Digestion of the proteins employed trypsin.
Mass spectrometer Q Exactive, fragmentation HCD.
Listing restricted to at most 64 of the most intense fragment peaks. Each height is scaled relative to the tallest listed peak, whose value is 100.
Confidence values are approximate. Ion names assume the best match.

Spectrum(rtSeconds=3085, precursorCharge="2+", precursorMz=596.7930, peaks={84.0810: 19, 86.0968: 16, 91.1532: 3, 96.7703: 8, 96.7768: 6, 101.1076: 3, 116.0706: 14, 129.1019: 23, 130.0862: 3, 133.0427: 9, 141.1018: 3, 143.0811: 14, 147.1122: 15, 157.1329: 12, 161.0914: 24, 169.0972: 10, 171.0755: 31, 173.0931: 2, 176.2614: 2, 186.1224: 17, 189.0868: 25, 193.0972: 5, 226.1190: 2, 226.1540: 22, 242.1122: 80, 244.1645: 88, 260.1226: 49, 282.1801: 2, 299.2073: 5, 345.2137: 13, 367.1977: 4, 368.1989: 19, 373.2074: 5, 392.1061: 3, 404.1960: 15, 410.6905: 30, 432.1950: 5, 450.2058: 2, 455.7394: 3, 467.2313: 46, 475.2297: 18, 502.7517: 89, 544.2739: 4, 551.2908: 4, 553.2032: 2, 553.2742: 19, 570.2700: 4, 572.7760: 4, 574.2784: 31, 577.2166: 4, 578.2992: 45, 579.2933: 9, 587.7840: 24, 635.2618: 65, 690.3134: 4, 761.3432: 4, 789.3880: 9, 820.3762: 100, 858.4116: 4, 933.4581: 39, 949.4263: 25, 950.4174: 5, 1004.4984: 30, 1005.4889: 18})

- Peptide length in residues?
  Peptide length = 10 residues.

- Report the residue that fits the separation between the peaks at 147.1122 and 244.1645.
  A difference of 97.0523 is observed; it matches proline (P), residue mass 97.0528.

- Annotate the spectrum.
  147.11,y1
244.16,y2
404.20,y3
475.23,y4
635.26,y5
820.38,y6
410.69,y6++
933.46,y7
467.23,y7++
1004.50,y8
502.75,y8++
553.27,y9++
189.09,b2
260.12,b3
373.21,b4
789.39,b7
949.43,b8
129.10,y1-H2O
130.09,y1-NH3
226.15,y2-H2O
544.27,y9-H2O++
171.08,b2-H2O
242.11,b3-H2O
161.09,a2
345.21,a4
587.78,parent-H2O++
173.09,internal-TA
299.21,internal-IK(cam)
392.11,internal-C(cam)AC(cam)
577.22,internal-K(cam)C(cam)AC(cam)
84.08,immonium K-NH3
86.10,immonium L/I
101.11,immonium K
133.04,immonium C(cam)

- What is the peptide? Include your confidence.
  * STAIK(cam)C(cam)AC(cam)PK | probable

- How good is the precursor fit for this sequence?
  The m/z should be 596.7943 in theory, so the error is -2.2 ppm.

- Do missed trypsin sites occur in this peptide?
  No missed sites.

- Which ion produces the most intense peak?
  The peak at m/z 820.3762 is the ion y6, which here means the last 6 residues (KCACPK), charge 1+.